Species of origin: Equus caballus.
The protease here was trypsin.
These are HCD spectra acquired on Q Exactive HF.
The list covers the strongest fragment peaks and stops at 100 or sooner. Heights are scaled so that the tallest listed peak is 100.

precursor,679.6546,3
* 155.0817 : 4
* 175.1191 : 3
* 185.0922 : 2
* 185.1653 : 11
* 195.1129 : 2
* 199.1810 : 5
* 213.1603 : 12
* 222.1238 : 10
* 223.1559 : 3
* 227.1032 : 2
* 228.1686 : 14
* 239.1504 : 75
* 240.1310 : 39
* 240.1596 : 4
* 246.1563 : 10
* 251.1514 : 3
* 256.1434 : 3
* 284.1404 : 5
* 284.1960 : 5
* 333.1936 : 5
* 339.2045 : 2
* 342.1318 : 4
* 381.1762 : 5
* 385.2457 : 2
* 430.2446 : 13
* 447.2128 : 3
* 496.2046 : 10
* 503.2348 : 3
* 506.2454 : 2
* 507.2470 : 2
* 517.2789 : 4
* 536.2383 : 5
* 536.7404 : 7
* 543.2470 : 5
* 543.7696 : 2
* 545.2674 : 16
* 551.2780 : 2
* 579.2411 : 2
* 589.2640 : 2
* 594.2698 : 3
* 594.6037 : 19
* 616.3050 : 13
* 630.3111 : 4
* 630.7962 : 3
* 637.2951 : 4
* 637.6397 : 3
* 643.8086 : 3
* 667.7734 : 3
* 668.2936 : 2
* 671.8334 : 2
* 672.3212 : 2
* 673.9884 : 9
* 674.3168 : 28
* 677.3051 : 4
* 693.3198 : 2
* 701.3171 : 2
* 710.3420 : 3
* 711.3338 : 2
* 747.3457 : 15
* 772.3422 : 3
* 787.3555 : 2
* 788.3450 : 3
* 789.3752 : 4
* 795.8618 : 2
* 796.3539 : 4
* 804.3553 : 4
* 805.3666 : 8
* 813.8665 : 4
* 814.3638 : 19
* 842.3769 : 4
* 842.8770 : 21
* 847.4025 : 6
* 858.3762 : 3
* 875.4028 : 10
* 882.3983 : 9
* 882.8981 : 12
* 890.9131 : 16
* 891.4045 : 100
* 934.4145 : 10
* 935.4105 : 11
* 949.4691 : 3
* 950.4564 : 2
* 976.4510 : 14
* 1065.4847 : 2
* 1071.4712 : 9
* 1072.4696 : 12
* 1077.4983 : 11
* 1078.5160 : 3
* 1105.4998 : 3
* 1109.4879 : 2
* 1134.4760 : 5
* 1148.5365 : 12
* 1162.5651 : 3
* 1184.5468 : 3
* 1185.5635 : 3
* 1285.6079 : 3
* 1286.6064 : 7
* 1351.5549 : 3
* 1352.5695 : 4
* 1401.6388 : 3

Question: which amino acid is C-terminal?
K (lysine).

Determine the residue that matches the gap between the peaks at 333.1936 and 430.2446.
The residue matching the gap of 97.0510 is proline (P), residue mass 97.0528.

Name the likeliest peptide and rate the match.
QKPGPEDTLHEQC(+57.02)SPWK
Confidence: confident, 99%

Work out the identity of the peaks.
239.15 b2-H2O, 240.13 b2-NH3, 890.91 y15++, 430.24 y3, 882.90 y15-NH3++ M+1, 1072.47 y8 M+1, 935.41 y7 M+1, 496.20 internal PGPED, 934.41 y7, 1071.47 y8, 882.40 y15-NH3++, 673.99 precursor-NH3+++, 805.37 y6, 381.18 internal PGPE, 333.19 y2, 536.24 y8++, 804.36 b14++, 677.31 y5, 517.28 y4, 842.38 y14++, 342.13 internal PED, 813.87 y13++, 949.47 b9-NH3, 1285.61 y10, 594.27 y15+++, 1184.55 y9, 788.35 y6-NH3, 543.77 b10-NH3++, 795.86 b14-NH3++, 693.32 internal PEDTLH, 672.32 b12-NH3++, 671.83 b12-H2O++, 787.36 y6-H2O